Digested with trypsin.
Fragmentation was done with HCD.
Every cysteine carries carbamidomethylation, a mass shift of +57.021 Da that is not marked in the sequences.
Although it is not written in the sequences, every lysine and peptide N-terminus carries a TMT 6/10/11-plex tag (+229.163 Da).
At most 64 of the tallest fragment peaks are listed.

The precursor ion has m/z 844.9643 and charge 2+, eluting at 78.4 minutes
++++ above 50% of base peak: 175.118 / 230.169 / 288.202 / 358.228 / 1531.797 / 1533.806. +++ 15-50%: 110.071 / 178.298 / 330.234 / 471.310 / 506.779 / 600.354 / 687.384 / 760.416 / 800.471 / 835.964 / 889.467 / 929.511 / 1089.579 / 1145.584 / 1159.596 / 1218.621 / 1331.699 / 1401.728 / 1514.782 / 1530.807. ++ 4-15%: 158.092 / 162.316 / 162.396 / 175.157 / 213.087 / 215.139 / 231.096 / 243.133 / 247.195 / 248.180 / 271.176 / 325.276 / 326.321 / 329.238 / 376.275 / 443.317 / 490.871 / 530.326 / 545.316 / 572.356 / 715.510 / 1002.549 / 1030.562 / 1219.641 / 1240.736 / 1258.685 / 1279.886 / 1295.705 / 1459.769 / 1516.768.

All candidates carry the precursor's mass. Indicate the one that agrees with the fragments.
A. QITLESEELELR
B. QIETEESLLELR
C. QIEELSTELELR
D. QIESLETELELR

Answer: D (QIESLETELELR).

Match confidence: 99%
Labelled peaks: 158.092: y1-NH3 | 175.118: y1 | 213.087: internal ET-H2O | 215.139: internal IE-CO | 230.169: intact tag | 231.096: internal ET | 243.133: internal IE | 271.176: y2-NH3 | 288.202: y2 | 330.234: a1 | 358.228: b1 | 443.317: a2 | 471.310: b2 | 530.326: y4 | 572.356: a3 | 600.354: b3 | 687.384: b4 | 760.416: y6 | 800.471: b5 | 835.964: prec-H2O(2+) | 889.467: y7 | 929.511: b6 | 1002.549: y8 | 1030.562: b7 | 1089.579: y9 | 1159.596: b8 | 1218.621: y10 | 1331.699: y11 | 1401.728: b10